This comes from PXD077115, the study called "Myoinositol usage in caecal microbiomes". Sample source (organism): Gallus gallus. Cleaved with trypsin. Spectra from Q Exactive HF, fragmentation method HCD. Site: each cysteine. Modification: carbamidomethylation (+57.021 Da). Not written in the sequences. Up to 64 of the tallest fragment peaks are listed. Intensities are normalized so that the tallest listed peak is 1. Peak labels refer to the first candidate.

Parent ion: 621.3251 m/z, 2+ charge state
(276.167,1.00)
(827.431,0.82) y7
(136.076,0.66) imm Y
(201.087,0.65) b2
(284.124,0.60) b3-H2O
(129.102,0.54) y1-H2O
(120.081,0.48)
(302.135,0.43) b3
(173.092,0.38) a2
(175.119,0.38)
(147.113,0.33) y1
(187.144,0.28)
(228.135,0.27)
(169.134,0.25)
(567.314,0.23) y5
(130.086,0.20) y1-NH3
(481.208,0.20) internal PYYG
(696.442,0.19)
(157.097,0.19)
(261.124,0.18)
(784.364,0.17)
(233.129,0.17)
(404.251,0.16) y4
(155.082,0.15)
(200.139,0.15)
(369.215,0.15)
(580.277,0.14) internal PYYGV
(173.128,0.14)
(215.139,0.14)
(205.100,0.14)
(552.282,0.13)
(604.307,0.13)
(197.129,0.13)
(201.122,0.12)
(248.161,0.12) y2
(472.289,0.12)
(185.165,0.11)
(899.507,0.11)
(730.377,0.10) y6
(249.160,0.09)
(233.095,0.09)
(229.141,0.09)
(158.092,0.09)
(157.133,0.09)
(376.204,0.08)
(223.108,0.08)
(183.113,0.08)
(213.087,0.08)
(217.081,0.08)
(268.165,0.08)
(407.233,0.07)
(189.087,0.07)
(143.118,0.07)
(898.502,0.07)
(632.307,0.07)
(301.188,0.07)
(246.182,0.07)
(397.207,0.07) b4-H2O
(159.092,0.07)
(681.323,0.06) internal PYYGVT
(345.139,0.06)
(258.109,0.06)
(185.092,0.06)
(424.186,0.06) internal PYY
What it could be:
1. AETIPYYGVTK, probability 99%
Chemical formula: C58H88N12O18
Calculated monoisotopic mass: 1240.6340 Da
Intensity explained: 45%
Bond coverage: 8 of 10
Neutral mass: 1240.636 Da
Order taken from the database: A1-E2, G8-V9